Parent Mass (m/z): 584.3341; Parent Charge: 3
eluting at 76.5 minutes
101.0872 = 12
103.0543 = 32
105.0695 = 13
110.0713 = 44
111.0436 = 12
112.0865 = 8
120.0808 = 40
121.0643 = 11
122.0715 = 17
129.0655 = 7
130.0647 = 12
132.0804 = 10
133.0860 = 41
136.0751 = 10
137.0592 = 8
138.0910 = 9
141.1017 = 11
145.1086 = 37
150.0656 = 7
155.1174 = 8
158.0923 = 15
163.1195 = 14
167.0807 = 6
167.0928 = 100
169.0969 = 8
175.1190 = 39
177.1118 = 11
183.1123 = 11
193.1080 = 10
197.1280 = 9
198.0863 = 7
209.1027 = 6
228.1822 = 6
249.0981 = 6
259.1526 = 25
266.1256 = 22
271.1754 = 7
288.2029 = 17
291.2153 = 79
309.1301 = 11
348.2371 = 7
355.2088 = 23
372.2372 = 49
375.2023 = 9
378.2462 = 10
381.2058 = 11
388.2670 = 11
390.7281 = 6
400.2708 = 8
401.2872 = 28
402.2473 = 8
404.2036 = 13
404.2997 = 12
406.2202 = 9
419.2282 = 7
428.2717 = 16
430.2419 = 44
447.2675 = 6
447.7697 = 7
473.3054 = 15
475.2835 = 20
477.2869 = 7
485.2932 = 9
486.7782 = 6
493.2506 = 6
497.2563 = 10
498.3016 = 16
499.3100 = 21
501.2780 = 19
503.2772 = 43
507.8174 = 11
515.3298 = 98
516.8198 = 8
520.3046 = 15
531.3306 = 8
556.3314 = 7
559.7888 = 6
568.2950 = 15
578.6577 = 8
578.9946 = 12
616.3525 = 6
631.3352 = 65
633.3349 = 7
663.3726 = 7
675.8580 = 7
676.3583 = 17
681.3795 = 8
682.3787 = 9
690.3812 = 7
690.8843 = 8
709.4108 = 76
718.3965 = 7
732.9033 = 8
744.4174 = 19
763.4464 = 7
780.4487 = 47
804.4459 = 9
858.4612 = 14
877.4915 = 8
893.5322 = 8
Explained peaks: y1 (175.1190) | y2 (288.2029) | y3 (401.2872) | y4 (515.3298) | y5 (709.4108) | y5++ (355.2088) | y6 (780.4487) | y6++ (390.7281) | y7 (893.5322) | y7++ (447.2675) | y11++ (690.3812) | b1 (259.1526) | b2 (372.2372) | b3 (503.2772) | b4 (631.3352) | b5 (744.4174) | b6 (858.4612) | b10++ (675.8580) | y1-NH3 (158.0923) | y2-NH3 (271.1754) | y4-NH3 (498.3016) | y10-NH3++ (616.3525) | a3 (475.2835) | parent-NH3+++ (578.6577) | int. NLAH[Carbamidomethyl] (493.2506) | imm H (110.0713) | imm R-NH3 (112.0865) | whole tag (145.1086) | y7++ isotope (447.7697) | parent-NH3+++ isotope (578.9946) | y11++ isotope (690.8843)
Matches:
  [iTRAQ4plex]-NLMQLNLAH[Carbamidomethyl]NILR [0.90]
PTMs: an iTRAQ 4-plex tag on the N-terminus and carbamidomethylation on H9
Monoisotopic mass: 1749.9794 Da
Share of listed intensity explained: 44%

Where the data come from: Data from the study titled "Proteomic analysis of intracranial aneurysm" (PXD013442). Material from Homo sapiens was analysed. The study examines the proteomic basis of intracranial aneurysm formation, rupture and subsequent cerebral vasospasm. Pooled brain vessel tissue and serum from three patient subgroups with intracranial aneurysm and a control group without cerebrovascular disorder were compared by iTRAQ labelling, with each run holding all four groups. Sample details: material: brain vessel tissue; groups in itraq mix: control and three intracranial aneurysm subgroups (pooled). Proteolytic enzyme: trypsin. Instrument: LTQ Orbitrap (fragmentation by HCD).